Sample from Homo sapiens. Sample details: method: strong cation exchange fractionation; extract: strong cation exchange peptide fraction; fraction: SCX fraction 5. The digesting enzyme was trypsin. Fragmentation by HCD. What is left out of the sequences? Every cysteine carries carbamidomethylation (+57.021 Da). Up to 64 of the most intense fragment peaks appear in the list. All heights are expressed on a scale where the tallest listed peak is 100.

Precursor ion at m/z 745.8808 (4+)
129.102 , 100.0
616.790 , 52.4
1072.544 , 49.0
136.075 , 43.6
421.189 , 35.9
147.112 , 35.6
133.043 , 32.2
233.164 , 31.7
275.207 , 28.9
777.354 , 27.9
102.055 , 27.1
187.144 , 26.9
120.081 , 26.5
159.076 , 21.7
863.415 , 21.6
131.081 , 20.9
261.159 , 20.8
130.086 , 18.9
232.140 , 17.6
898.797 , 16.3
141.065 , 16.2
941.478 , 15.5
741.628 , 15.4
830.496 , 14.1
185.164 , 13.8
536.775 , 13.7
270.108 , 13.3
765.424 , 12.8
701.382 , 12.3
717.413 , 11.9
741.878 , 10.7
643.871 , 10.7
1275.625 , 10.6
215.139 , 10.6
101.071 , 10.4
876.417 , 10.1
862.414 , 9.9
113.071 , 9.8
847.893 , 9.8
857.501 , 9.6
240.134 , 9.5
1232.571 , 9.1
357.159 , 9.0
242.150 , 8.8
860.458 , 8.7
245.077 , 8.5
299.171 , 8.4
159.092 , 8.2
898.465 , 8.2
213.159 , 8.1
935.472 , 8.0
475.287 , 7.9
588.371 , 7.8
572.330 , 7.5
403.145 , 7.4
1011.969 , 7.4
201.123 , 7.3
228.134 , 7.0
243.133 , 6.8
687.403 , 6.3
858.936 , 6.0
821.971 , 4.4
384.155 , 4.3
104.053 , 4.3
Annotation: Q immonium 101.071; E immonium 102.055; y1-18 129.102; y1-17 130.086; a2 131.081; Y immonium 136.075; b2-18 141.065; y1 147.112; b2 159.076; b3-18 270.108; y2 275.207; b4 403.145; y4 475.287; y5 588.371; y11^2 643.871; y12^2 701.382; y6 717.413; parent-17^4 741.628; parent-17^4+i 741.878; y13^2 765.424; y14^2 821.971; y7 830.496; b15^2 847.893; y23^3 898.465; y23^3+i 898.797; y24^3 941.478
What it could be: {"GTEDELDKYSEALKDAQEKLELAEKK": 0.99}
Mods: none | Precursor error: +0.6 ppm | Intensity explained: 47% | Backbone bonds with an ion: 13 of 25 | Order not shown by the fragments: G1-T2, E5-A12, A16-K19, A23-E24